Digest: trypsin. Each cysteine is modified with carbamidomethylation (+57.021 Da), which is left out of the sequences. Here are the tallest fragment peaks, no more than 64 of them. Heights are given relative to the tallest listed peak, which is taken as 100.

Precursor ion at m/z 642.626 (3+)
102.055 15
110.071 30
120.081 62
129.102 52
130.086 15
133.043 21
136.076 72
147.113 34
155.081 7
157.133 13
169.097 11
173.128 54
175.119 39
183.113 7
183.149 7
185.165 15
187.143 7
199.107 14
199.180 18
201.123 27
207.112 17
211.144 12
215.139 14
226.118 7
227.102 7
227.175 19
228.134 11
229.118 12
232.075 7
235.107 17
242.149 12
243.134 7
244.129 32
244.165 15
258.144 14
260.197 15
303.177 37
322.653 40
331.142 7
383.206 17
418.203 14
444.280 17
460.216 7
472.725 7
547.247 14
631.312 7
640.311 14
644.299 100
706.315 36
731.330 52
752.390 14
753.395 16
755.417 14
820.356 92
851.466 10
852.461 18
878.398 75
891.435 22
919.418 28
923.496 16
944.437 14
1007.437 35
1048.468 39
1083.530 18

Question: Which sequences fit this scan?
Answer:
#1 ARDFTDNVEFSPEDAGR - almost certain, 99%

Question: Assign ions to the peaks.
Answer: 644.30: y(6); 820.36: b(7); 878.40: y(8); 120.08: immonium F; 731.33: y(7); 322.65: y(6)^2+; 175.12: y(1); 1048.47: b(9); 303.18: y(3); 706.32: b(6); 1007.44: y(9); 919.42: b(8); 201.12: internal VE-CO; 891.44: a(8); 235.11: internal FS; 207.11: internal FS-CO; 102.06: immonium E; 547.25: y(5); 199.11: internal PE-CO; 418.20: y(4); 229.12: internal VE; 227.10: internal PE; 460.22: b(8)^2+

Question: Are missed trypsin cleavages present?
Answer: Yes, 1; the enzyme did not cut after R2.